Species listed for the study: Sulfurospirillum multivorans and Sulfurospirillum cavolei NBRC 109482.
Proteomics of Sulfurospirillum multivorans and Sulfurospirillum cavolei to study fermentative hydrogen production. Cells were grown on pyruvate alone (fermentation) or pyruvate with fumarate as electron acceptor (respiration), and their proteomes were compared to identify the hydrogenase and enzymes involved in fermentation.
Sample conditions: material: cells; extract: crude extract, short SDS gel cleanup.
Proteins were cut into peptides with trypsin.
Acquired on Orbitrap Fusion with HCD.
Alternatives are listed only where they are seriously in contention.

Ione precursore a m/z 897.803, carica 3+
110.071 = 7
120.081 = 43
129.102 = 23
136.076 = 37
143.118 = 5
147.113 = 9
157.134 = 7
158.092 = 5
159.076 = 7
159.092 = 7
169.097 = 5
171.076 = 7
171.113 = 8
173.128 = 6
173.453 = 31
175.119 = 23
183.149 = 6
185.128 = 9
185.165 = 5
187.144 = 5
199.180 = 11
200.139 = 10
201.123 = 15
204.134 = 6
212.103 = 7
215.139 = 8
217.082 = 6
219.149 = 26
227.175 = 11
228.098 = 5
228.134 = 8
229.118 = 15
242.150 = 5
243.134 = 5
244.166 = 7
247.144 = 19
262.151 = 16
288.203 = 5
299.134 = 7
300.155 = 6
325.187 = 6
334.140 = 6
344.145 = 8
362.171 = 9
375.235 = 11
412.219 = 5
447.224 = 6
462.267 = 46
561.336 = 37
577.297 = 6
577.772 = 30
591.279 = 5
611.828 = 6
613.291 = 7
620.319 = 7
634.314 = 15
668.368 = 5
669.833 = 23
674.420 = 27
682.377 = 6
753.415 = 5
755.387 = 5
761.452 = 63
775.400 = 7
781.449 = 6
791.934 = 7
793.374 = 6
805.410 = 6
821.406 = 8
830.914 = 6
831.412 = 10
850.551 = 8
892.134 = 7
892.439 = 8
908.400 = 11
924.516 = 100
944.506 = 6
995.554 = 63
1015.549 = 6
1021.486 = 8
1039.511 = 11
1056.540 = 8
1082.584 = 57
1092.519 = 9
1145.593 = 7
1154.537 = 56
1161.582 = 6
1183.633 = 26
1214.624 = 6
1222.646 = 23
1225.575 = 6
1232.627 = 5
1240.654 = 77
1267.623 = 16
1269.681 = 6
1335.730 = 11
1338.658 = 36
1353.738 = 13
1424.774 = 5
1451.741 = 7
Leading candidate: FVDTTKEAFDIALGTSAYSLVSLSR, probability 99%
Modified residues: none; Formula: C121H191N29O40; Monoisotopic mass: 2690.3803 Da; Matched intensity: 74%; Backbone bonds with an ion: 20 of 24; From protein: Enoyl-[acyl-carrier-protein] reductase [NADH] (fabI, A0AA86AJH2); Location: 103-127; Taxon: Sulfurospirillum multivorans; Order taken from the database: F1-V2, T4-E7
Peak identities: 175.119 -> y1, 262.151 -> y2, 375.235 -> y3, 462.267 -> y4, 561.336 -> y5, 674.420 -> y6, 761.452 -> y7, 924.516 -> y8, 995.554 -> y9, 1082.584 -> y10, 1183.633 -> y11, 1240.654 -> y12, 1353.738 -> y13, 1424.774 -> y14, 247.144 -> b2, 362.171 -> b3, 821.406 -> b7, 892.439 -> b8, 1039.511 -> b9, 1154.537 -> b10, 577.772 -> b10 2+, 1267.623 -> b11, 634.314 -> b11 2+, 1338.658 -> b12, 669.833 -> b12 2+, 1451.741 -> b13, 805.410 -> b15 2+, 158.092 -> y1-NH3, 1222.646 -> y12-H2O, 611.828 -> y12-H2O 2+, 1335.730 -> y13-H2O, 668.368 -> y13-H2O 2+, 1214.624 -> y23-NH3 2+, 219.149 -> a2, 892.134 -> parent-NH3 3+, 143.118 -> internal LG-CO, 157.134 -> internal IA-CO, 159.076 -> internal GT, 171.113 -> internal LG, 173.128 -> internal SL-CO, 185.128 -> internal IA, 201.123 -> internal SL, 217.082 -> internal DT, 229.118 -> internal DI, 242.150 -> internal ALG, 300.155 -> internal DIA, 334.140 -> internal AFD, 447.224 -> internal AFDI, 120.081 -> imm F, 136.076 -> imm Y